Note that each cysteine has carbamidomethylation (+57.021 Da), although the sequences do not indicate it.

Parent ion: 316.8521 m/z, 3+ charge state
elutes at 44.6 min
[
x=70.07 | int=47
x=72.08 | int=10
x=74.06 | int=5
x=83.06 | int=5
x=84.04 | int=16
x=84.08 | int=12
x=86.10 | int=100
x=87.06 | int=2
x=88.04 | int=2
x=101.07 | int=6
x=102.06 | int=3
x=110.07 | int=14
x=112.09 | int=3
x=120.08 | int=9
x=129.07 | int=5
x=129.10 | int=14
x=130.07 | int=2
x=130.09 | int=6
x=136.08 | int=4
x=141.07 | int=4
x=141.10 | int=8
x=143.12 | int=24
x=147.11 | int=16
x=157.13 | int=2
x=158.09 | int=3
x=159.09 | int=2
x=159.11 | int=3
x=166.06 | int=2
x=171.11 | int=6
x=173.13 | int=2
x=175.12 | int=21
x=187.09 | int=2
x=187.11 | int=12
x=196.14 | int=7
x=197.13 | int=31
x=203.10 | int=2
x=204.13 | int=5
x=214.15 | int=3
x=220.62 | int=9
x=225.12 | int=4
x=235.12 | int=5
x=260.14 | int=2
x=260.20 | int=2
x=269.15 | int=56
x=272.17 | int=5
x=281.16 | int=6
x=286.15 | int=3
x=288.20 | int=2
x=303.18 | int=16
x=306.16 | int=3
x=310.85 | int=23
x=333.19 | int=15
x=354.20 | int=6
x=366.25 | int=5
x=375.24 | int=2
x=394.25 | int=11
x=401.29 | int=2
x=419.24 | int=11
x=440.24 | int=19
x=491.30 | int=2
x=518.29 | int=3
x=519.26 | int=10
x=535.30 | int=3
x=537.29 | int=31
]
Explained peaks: imm L/I = 86.10; y4²⁺ = 269.15; imm P = 70.07; y4 = 537.29; LG-CO internal = 143.12; parent-H2O³⁺ = 310.85; y1 = 175.12; y3 = 440.24; y2 = 303.18; imm Q-NH3 = 84.04; imm H = 110.07; b4-H2O = 394.25; y3²⁺ = 220.62; y6²⁺ = 354.20; a1 = 101.07; b3-H2O = 281.16; LG internal = 171.11; PH internal = 235.12; b2-NH3 = 225.12; a2 = 214.15; y1-NH3 = 158.09; y2-NH3 = 286.15; imm R-NH3 = 112.09; b5-H2O = 491.30
Peptide: QLGLPHQR
Confidence: 0.99
Modified residues: none
Theoretical neutral mass: 947.5301 Da
Precursor error: +4.6 ppm
Matched intensity: 64%
Bond coverage: 5 of 7
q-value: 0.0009
Protein: Probable ATP-dependent RNA helicase DDX27 (DDX27, Q96GQ7)
Order taken from the database: Q1-L2, G3-L4

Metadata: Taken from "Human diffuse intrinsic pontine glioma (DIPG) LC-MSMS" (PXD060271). This sample is of Homo sapiens origin. For digestion, trypsin was used. The peptide ions were fragmented by HCD; the mass spectrometer was Q Exactive HF.